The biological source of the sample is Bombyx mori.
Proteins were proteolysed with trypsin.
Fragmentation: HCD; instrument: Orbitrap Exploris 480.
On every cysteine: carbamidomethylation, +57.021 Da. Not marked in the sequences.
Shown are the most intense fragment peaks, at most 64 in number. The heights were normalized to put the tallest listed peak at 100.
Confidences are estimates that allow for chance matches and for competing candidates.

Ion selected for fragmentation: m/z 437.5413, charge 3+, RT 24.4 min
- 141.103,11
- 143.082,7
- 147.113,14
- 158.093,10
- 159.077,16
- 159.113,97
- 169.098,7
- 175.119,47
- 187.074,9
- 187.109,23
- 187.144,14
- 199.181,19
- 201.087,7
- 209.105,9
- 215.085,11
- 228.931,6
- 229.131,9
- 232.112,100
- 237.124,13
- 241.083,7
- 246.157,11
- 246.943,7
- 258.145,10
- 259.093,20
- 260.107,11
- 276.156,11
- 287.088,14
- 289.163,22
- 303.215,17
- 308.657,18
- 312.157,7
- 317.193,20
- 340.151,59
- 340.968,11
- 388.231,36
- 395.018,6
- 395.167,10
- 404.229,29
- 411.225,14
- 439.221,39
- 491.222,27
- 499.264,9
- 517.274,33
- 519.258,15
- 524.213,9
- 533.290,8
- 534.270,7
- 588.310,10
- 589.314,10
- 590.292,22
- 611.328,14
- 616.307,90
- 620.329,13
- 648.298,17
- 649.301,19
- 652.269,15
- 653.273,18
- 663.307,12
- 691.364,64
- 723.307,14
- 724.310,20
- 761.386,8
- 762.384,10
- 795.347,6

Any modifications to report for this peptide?
No, none.

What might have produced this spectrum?
DAAHEQAAEAAAR (prob. 99%)

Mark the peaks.
175.119 [y1]; 388.231 [y4]; 517.274 [y5]; 317.193 [y3]; 159.077 [a2]; 652.269 [b6]; 723.307 [b7]; 246.157 [y2]; 158.093 [y1-NH3]; 588.310 [y6]; 395.167 [b4]; 229.131 [y2-NH3]; 524.213 [b5]; 499.264 [y5-H2O]; 187.074 [b2]

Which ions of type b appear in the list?
b2, b4, b5, b6 and b7.